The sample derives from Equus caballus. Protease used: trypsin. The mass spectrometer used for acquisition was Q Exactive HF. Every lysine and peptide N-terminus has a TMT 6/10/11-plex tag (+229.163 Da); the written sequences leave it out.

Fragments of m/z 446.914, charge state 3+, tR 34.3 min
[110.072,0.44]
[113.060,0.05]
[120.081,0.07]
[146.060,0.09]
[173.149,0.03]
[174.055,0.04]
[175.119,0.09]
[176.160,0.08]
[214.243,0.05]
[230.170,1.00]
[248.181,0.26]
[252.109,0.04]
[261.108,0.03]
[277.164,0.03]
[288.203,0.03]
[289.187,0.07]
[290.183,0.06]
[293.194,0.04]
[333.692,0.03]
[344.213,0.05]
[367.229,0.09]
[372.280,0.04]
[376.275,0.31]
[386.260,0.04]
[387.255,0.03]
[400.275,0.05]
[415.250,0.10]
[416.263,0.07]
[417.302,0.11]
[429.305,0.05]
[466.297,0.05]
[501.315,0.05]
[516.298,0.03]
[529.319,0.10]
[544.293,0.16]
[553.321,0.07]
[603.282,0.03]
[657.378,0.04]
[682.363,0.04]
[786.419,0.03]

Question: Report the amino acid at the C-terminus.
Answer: R (arginine).

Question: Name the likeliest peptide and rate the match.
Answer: NAELEHQLR [almost certain]

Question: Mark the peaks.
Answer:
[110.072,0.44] imm(H)
[113.060,0.05] ?
[120.081,0.07] ?
[146.060,0.09] ?
[173.149,0.03] ?
[174.055,0.04] ?
[175.119,0.09] y1
[176.160,0.08] ?
[214.243,0.05] ?
[230.170,1.00] cleaved tag
[248.181,0.26] ?
[252.109,0.04] ?
[261.108,0.03] ?
[277.164,0.03] y4^2
[288.203,0.03] y2
[289.187,0.07] ?
[290.183,0.06] ?
[293.194,0.04] ?
[333.692,0.03] ?
[344.213,0.05] b1
[367.229,0.09] ?
[372.280,0.04] ?
[376.275,0.31] ?
[386.260,0.04] ?
[387.255,0.03] a2
[400.275,0.05] ?
[415.250,0.10] b2
[416.263,0.07] y3
[417.302,0.11] ?
[429.305,0.05] ?
[466.297,0.05] ?
[501.315,0.05] ?
[516.298,0.03] a3
[529.319,0.10] ?
[544.293,0.16] b3
[553.321,0.07] y4
[603.282,0.03] ?
[657.378,0.04] b4
[682.363,0.04] y5
[786.419,0.03] b5